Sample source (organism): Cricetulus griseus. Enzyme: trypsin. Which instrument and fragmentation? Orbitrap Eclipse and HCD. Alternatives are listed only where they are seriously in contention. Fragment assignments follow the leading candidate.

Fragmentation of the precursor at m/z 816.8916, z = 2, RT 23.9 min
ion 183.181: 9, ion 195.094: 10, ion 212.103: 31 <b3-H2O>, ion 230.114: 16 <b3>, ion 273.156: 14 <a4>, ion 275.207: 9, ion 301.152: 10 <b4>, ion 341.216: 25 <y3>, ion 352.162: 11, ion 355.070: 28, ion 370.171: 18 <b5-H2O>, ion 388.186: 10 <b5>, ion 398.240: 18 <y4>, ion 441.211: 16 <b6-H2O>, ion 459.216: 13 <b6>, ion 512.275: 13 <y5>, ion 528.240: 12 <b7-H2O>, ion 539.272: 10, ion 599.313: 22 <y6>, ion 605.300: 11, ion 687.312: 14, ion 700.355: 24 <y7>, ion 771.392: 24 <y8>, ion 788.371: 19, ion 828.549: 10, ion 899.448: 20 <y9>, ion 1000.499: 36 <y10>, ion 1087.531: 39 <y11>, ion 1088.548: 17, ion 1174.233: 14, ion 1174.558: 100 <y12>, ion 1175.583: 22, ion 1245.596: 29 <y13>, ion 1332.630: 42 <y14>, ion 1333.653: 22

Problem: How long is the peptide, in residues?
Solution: Its length is 18 residues.

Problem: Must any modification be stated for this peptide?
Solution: No, none to report.

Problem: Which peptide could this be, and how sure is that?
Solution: {"ATGASASSTQATSNGPPK": "99%"}

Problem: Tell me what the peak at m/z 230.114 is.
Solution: m/z 230.114 is assigned as b3, that is, the first 3 residues (ATG), charge 1+.

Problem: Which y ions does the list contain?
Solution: y3, y4, y5, y6, y7, y8, y9, y10, y11, y12, y13 and y14.

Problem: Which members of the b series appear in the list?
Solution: b3, b4, b5 and b6.